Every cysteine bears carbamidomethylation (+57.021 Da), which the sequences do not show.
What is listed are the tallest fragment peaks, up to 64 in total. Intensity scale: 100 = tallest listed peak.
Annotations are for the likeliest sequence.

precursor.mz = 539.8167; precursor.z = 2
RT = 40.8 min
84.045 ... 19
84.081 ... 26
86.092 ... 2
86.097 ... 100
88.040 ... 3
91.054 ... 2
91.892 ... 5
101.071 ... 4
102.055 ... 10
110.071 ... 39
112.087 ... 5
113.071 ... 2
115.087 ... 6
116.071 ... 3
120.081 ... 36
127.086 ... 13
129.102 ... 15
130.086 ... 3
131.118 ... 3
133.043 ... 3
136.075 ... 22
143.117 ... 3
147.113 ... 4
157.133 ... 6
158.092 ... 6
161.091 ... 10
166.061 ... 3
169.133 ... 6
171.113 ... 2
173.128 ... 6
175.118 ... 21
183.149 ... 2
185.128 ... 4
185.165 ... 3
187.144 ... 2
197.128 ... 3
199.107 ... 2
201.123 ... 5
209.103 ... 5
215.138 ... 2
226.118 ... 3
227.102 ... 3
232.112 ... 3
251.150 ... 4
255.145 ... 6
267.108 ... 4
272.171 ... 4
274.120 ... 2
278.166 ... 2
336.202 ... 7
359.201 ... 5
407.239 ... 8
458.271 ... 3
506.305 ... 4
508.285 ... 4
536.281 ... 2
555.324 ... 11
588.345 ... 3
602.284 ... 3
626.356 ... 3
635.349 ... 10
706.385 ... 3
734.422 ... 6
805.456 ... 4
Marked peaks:
161.09: y2 +AA
336.20: b3 +VVH
407.24: b4 +A
506.31: b5 +V
635.35: b6 +E
734.42: b7 +V
805.46: b8 +A
84.05: immonium E-H2O
86.10: immonium L/I
102.06: immonium E
110.07: immonium H
Best match: VVHAVEVALAA (0.85)
Elemental formula: C49H83N13O14
Mass error: +0.6 ppm
Bond coverage: 7 of 10
From protein: Alpha-2-HS-glycoprotein (AHSG, A0A6I9I3Q7)
Residues: 160-170
Taxon: Vicugna pacos
Precursor neutral mass: 1077.619 Da
Order not shown by the fragments: V1-H3

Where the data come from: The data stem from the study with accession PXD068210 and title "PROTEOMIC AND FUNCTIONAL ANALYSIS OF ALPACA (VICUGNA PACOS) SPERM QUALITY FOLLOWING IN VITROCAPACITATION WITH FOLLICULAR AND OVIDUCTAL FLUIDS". The sample was obtained from Vicugna pacos. The study asks how follicular fluid and oviductal fluid from the peri-ovulatory female tract shape alpaca sperm capacitation. Pooled sperm were incubated in Fert-TALP alone or with 20% follicular or oviductal fluid, and sperm function and proteomes were compared. The fluids themselves were also profiled. The runs here are duplicate injections of pooled follicular fluid. Sample conditions: material: follicular fluid; time: preovulatory (7-9 mm follicles). Enzymatic digestion was performed using trypsin. Mass spectrometer: Q Exactive. Fragmentation method: HCD.